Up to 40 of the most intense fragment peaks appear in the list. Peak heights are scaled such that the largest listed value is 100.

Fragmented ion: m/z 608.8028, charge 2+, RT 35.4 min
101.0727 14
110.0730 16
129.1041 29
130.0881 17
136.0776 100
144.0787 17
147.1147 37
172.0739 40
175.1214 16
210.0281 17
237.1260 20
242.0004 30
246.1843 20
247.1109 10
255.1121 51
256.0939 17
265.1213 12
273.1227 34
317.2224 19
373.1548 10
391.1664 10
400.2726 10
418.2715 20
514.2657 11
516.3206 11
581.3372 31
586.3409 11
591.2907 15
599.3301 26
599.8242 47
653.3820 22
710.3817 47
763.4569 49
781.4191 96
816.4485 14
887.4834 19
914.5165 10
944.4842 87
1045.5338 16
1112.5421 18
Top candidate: NGTYAEYTAVK 99%
Formula: C54H81N13O19
Calculated mass: 1215.5772 Da
Precursor error: +11.4 ppm
Neutral mass: 1215.591 Da
Fragment annotation: 129.1041 y1-H2O, 130.0881 y1-NH3, 136.0776 imm. Y, 144.0787 a2, 147.1147 y1, 172.0739 b2, 237.1260 internal TY-CO, 246.1843 y2, 247.1109 internal TY-H2O, 255.1121 b3-H2O, 256.0939 b3-NH3, 265.1213 internal TY, 273.1227 b3, 317.2224 y3, 418.2715 y4, 514.2657 y9-H2O^2, 581.3372 y5, 710.3817 y6, 781.4191 y7, 944.4842 y8, 1045.5338 y9

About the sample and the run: Recorded for this sample: material: bacterial cells; medium: meat simulation medium; time: exponential growth phase. The proteins underwent trypsin digestion. Acquisition: HCD on Q Exactive HF-X.